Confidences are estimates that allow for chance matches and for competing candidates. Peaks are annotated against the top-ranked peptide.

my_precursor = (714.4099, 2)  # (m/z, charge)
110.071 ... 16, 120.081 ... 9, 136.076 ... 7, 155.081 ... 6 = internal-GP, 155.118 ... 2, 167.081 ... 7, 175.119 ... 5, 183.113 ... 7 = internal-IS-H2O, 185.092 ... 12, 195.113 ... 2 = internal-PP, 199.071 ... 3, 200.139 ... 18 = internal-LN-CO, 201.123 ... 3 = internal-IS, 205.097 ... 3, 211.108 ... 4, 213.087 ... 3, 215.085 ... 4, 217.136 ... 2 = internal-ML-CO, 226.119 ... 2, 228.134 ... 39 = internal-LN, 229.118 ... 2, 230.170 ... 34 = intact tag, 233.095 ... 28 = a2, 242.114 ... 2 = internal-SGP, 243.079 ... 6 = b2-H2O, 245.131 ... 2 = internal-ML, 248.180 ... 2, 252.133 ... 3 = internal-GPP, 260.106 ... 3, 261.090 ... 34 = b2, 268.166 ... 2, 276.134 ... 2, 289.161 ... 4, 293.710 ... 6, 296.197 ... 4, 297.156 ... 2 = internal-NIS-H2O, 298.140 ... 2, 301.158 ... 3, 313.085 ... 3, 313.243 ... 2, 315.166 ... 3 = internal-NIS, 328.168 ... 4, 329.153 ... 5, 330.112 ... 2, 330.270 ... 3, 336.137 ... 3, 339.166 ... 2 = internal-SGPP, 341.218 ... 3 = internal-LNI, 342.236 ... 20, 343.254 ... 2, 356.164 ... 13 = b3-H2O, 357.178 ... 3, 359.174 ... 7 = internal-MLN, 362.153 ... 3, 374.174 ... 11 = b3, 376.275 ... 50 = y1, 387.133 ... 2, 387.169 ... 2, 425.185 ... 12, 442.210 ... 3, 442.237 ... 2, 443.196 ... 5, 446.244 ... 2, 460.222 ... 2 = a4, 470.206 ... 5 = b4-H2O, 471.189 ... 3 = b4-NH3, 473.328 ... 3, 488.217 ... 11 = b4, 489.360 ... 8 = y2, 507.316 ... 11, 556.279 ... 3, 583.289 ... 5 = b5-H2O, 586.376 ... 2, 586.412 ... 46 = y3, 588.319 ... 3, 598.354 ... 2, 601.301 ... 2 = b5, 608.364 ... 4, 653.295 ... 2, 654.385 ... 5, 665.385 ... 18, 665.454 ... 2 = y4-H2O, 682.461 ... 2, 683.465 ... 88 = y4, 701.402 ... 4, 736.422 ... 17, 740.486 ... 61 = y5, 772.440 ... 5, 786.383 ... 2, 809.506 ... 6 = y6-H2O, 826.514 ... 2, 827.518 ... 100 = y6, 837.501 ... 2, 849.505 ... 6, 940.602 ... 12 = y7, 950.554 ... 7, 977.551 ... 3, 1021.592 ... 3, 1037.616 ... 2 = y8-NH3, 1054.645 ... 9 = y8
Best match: EMLNISGPPLK[TMT6plex] [0.99]
Mods: a TMT 6/10/11-plex tag on K11
Molecular formula: C61[13C]4H111N14[15N]O18S
Precursor error: -0.3 ppm
Explained intensity: 69%
Cleavages seen: 9 of 10
From protein: Cytosol aminopeptidase (Lap3, Q9CPY7)
Species: Mus musculus
Measured neutral mass: 1426.805 Da

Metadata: The sample comes from Mus musculus. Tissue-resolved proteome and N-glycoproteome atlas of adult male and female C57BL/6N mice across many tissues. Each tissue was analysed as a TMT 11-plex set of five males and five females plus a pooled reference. Experimental condition: strain: C57BL/6N; sex: male and female mixed in TMT set. The digest was prepared with trypsin. Run on Orbitrap Exploris 240, fragmented with HCD.